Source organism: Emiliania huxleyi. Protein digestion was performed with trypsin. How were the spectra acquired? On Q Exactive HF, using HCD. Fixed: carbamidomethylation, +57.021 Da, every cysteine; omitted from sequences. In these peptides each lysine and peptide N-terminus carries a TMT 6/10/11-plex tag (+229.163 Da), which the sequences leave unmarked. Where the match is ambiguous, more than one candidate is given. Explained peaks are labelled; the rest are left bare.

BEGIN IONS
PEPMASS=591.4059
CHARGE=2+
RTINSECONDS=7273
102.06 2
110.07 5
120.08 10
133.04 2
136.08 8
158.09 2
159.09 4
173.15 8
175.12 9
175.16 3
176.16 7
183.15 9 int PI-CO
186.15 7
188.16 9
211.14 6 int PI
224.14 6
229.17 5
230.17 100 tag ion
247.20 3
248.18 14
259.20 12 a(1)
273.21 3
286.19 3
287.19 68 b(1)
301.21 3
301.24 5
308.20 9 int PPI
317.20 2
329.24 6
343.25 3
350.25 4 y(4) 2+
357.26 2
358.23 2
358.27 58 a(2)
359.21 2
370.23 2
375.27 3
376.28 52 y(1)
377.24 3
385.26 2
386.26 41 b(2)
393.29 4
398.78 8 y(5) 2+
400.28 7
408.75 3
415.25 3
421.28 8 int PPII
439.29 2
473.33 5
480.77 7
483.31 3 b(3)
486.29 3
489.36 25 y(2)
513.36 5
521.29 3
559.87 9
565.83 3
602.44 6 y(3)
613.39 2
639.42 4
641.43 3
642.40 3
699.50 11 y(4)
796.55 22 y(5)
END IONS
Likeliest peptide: GVPPIIK - almost certain, 98%
Modified residues: only the fixed ones
Molecular formula: C51[13C]8H102N10[15N]2O12
Calculated mass: 1180.7949 Da
Precursor mass error: +2.0 ppm
Intensity explained: 68%
Backbone bonds with an ion: 6 of 6
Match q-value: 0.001
Measured neutral mass: 1180.797 Da
Residues the ladder does not order: none